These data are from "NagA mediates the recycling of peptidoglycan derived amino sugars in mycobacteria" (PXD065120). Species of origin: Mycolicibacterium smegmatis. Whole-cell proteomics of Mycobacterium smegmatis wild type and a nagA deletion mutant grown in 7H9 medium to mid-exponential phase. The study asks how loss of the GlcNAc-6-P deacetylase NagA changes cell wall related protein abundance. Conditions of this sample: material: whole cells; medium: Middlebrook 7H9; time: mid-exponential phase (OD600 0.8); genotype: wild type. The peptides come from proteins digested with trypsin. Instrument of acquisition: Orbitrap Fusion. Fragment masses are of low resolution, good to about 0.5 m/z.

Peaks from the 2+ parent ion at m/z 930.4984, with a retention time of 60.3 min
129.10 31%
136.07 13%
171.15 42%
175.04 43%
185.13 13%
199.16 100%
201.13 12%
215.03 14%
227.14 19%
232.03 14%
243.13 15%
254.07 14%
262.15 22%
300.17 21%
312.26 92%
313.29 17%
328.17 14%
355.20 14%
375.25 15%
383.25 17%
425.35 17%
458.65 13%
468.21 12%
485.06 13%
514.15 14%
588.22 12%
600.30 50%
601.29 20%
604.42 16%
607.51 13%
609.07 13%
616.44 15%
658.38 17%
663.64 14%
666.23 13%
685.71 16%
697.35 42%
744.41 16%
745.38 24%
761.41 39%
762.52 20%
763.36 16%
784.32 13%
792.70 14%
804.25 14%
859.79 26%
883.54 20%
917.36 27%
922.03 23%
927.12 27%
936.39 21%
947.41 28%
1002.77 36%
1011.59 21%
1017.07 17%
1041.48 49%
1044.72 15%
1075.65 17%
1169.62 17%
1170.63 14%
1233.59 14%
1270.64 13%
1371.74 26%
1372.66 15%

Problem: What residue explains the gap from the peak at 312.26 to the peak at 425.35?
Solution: A difference of 113.09 is observed; it matches leucine or isoleucine (L/I), residue mass 113.08.

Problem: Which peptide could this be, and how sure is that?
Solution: VVLITTGTQGEPM[Oxidation]AALSR
Estimated probability: 0.99
Other contenders: none

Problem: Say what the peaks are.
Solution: {"175.04": "y1", "262.15": "y2", "375.25": "y3", "761.41": "y7", "947.41": "y9", "1075.65": "y10", "1233.59": "y12", "199.16": "b2", "312.26": "b3", "425.35": "b4", "744.41": "y7-NH3", "171.15": "a2", "762.52": "y7 iso1"}

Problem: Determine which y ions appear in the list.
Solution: y1, y2, y3, y7, y9, y10 and y12.

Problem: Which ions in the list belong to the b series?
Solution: b2, b3 and b4.